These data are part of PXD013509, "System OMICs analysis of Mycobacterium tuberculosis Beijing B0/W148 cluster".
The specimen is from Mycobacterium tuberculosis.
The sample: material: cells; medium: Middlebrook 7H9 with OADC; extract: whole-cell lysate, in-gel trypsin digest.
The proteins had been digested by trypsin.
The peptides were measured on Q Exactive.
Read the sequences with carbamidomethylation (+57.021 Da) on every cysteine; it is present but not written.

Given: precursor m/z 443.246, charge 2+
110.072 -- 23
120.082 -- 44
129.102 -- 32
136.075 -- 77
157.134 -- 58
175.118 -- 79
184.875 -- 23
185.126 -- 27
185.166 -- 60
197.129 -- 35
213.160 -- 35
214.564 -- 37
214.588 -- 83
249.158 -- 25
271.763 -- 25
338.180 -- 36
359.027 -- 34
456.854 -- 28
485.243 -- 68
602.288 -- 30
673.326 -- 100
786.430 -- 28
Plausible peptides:
1) VLAYTYR (98%)
Chemical formula: C42H64N10O11 | Share of listed intensity explained: 51% | Backbone bonds with an ion: 4 of 6 | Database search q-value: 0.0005 | Source protein: Uncharacterized protein Rv0048c (Rv0048c, P9WM87) | Residues: 187-193 | Species: Mycobacterium tuberculosis | Residues whose order the peaks leave open: V1-L2, Y4-T5
Annotation:
136.075  immonium Y
157.134  internal LA-CO
175.118  y1
185.126  internal LA
185.166  a2
213.160  b2
338.180  y2
602.288  y4
673.326  y5